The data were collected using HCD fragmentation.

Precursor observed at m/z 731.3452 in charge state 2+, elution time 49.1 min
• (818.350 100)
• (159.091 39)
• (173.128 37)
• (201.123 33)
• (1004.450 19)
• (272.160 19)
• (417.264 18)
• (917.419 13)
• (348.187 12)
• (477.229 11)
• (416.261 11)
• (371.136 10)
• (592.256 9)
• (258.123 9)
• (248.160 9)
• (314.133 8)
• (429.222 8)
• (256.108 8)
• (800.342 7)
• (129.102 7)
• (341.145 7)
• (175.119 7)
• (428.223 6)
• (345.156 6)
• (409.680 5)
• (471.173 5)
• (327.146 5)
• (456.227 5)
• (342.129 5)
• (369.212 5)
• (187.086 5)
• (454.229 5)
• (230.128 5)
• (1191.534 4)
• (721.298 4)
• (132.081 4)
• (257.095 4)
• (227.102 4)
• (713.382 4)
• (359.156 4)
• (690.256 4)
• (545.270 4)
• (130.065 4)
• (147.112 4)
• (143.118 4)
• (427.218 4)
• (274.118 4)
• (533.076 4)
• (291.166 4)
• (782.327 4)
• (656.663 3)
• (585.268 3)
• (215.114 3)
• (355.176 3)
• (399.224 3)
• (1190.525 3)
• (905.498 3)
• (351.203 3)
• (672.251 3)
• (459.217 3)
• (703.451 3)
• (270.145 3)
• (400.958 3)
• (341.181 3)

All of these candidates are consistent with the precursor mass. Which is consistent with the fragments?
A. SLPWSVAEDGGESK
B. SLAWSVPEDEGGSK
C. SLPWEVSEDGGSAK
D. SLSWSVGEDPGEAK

Answer: B
Match counts for b and y ions: 5 for A, 15 for B, 2 for C and 2 for D.

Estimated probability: 99%
Annotated peaks: 818.350 y8, 159.091 immonium W, 173.128 a2, 201.123 b2, 1004.450 y10, 272.160 b3, 917.419 y9, 348.187 y4, 477.229 y5, 592.256 y6, 258.123 int. AW, 256.108 int. WS-H2O, 800.342 y8-H2O, 129.102 y1-H2O, 345.156 int. AWS, 409.680 y8^2, 471.173 int. PEDE, 327.146 int. AWS-H2O, 342.129 int. PED, 230.128 int. AW-CO, 1191.534 y11 13C, 721.298 y7, 227.102 int. PE, 545.270 b5, 147.112 y1, 274.118 int. WS, 291.166 y3, 1190.525 y11, 459.217 y9^2